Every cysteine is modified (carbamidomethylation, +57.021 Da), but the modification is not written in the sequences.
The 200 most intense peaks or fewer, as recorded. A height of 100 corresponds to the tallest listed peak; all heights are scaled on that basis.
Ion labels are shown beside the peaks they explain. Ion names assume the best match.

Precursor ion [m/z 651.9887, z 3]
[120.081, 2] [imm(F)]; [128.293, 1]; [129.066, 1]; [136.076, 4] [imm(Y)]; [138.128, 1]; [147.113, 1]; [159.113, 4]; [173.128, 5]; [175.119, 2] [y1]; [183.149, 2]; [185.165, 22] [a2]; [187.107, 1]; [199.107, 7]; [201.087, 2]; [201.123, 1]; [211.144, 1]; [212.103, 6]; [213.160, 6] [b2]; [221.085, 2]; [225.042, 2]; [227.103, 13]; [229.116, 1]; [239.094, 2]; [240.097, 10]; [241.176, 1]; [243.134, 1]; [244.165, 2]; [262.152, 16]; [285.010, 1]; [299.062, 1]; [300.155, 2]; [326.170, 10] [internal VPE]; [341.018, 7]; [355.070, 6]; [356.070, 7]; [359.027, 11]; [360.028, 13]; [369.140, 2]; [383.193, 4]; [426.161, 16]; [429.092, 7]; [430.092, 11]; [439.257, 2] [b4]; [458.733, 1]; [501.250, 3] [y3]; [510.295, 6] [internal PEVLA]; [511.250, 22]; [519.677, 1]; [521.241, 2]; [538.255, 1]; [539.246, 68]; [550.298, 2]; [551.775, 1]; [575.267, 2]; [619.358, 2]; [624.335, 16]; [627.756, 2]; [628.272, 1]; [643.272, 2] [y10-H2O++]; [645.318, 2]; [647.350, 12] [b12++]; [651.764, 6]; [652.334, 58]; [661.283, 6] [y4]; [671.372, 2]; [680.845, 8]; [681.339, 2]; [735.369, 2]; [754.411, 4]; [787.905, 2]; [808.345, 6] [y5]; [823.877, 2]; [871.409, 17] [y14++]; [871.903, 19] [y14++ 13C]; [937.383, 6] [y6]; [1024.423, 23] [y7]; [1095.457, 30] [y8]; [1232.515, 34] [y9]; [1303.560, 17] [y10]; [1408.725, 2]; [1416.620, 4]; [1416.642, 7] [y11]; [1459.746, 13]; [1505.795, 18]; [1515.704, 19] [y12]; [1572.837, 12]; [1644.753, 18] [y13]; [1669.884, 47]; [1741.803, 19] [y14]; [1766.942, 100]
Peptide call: LVPEVLAHASEFCYYR
Certainty: 99%
Next best: none
Mods: only the fixed ones
Chemical formula: C90H132N22O25S
Calculated monoisotopic mass: 1952.9455 Da
Precursor error: -0.6 ppm
Bonds covered: 13 of 15
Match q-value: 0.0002
Source protein: Exopolyphosphatase PRUNE1 (LOC113491632, A0A7E5V895)
Protein positions: 355-370
Observed mass: 1952.944 Da
Order taken from the database: L1-V2

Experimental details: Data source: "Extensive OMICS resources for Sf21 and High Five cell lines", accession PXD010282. The study covers Spodoptera frugiperda and Trichoplusia ni. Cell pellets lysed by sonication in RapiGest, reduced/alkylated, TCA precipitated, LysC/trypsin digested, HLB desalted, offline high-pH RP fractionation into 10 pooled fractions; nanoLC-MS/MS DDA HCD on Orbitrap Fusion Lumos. Sample details: strain: High Five; material: cells; extract: tryptic peptides, high pH reversed-phase prefractionated; method: MaxQuant Andromeda peak list, HCD FTMS. The digesting enzyme was trypsin. Multiply charged fragments may be listed at their singly charged m/z, since the data were charge-deconvoluted.